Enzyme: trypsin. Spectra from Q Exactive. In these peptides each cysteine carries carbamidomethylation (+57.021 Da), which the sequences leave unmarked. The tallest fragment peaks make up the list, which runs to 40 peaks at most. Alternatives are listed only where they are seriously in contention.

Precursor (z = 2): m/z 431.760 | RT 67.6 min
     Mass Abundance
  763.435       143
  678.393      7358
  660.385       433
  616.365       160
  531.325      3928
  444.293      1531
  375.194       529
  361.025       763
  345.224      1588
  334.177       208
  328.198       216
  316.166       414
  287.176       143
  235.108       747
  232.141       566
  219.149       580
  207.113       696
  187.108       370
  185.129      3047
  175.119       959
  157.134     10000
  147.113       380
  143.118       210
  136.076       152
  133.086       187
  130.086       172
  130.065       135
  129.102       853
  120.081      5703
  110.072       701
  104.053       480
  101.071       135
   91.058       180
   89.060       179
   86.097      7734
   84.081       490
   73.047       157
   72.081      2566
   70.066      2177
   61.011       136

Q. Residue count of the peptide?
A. 8 residues.

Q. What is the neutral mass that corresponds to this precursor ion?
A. 861.505 Da; that is (m/z − 1.00728) times 2.

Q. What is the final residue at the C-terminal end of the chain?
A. R, that is, arginine.

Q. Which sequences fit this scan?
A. AIFSVIGR
Conf.: 0.99

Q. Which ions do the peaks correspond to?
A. 175.119 [y1], 232.141 [y2], 345.224 [y3], 444.293 [y4], 531.325 [y5], 678.393 [y6], 185.129 [b2], 328.198 [y3-NH3], 660.385 [y6-H2O], 157.134 [a2], 187.108 [internal-SV], 207.113 [internal-FS-CO], 235.108 [internal-FS], 316.166 [internal-FSV-H2O], 334.177 [internal-FSV], 72.081 [immonium V], 86.097 [immonium L/I], 120.081 [immonium F]

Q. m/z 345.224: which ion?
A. Ion y3 is the peak at m/z 345.224: the last 3 residues (IGR), charge 1+.

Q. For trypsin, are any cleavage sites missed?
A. No site was missed.